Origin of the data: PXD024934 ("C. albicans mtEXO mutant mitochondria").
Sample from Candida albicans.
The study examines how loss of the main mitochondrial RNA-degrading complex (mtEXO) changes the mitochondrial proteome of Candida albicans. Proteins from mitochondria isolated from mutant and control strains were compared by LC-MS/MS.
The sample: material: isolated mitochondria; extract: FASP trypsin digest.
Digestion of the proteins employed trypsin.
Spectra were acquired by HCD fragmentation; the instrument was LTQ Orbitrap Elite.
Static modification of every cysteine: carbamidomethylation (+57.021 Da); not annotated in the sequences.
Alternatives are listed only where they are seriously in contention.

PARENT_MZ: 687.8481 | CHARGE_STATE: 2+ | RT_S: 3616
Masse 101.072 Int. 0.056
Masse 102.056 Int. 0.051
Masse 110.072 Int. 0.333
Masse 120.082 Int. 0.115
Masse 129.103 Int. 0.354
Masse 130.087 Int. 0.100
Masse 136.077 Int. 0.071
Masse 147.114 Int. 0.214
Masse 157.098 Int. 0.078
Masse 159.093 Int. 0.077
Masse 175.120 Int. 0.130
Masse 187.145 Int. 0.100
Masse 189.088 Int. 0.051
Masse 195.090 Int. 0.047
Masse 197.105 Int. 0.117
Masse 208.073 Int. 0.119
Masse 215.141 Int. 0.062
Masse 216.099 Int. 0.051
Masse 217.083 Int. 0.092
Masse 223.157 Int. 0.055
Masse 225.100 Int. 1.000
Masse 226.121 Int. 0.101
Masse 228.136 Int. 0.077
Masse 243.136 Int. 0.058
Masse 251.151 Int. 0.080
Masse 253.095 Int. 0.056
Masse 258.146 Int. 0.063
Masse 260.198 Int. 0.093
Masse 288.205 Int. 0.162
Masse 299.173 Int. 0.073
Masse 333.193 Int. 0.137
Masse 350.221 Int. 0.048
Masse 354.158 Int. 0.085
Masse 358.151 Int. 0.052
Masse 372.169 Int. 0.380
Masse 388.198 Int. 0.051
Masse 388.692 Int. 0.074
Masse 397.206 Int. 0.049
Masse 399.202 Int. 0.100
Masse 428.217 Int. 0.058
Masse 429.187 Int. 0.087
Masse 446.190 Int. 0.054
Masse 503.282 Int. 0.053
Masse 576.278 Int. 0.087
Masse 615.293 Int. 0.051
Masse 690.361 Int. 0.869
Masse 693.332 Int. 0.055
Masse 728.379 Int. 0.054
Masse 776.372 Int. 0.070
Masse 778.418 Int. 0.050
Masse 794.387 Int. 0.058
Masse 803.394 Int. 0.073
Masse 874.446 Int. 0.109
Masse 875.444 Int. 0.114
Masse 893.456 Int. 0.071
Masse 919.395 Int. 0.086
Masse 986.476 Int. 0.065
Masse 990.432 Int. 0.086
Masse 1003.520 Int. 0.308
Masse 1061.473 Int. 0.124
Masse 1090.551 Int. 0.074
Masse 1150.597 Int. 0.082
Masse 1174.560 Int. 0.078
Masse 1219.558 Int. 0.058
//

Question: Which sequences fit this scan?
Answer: SHFPQFQNIEK 0.99

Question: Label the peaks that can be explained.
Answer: {"101.072": "imm Q", "102.056": "imm E", "110.072": "imm H", "120.082": "imm F", "129.103": "y1-18", "130.087": "y1-17", "147.114": "y1", "197.105": "a2", "225.100": "b2", "258.146": "y2-18", "354.158": "b3-18", "372.169": "b3", "503.282": "y4", "615.293": "int. PQFQN", "728.379": "int. PQFQNI", "778.418": "y6", "1003.520": "y8", "1150.597": "y9"}

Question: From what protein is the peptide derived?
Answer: Protein kinase domain-containing protein (CAALFM_CR07700WA, A0A1D8PTJ6), residues 184 to 194.

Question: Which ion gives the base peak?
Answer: It is b2 at m/z 225.100: the first 2 residues (SH), charge 1+.

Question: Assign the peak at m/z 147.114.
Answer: m/z 147.114 corresponds to y1, i.e. the last residue (K), charge 1+.